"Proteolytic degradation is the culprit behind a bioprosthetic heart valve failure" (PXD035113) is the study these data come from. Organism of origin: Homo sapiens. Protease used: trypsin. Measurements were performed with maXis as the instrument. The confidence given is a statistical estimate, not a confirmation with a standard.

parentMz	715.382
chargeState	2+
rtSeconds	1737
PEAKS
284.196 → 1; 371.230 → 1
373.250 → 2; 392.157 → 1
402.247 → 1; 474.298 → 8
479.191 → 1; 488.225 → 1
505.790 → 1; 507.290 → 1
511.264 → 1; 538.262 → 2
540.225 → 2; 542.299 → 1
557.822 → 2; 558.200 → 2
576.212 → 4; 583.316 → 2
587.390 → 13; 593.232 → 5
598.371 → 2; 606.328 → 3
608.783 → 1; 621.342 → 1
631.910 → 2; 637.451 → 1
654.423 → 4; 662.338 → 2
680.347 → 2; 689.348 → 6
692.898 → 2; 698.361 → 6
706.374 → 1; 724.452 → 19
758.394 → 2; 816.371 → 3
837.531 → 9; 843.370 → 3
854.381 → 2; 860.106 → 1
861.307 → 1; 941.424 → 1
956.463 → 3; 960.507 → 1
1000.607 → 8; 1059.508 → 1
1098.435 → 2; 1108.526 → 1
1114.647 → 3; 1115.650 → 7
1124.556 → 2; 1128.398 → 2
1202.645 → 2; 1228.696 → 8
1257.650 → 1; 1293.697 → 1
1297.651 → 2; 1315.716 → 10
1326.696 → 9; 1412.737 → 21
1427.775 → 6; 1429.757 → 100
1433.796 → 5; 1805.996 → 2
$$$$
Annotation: 474.298 -> y4, 587.390 -> y5 +L, 724.452 -> y6 +H, 837.531 -> y7 +L, 1000.607 -> y8 +Y, 1114.647 -> y9 +N, 557.822 -> y9 2+, 1228.696 -> y10 +N, 1315.716 -> y11 +S, 593.232 -> b5, 843.370 -> b7 +LH, 956.463 -> b8 +L, 606.328 -> y10-NH3 2+, 576.212 -> b5-NH3, 1124.556 -> b10-H2O, 706.374 -> p-H2O 2+, 1429.757 -> p, 392.157 -> internal NNY, 479.191 -> internal SNNY
Sequence: NSNNYLHLSVLR
P(correct): 99%
PTMs: none | Formula: C62H100N20O19 | Calculated mass: 1428.7474 Da | Backbone bonds with an ion: 8 of 11 | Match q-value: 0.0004 | From protein: Complement C3 (C3, P01024) | Location: 451-462 | Organism: Homo sapiens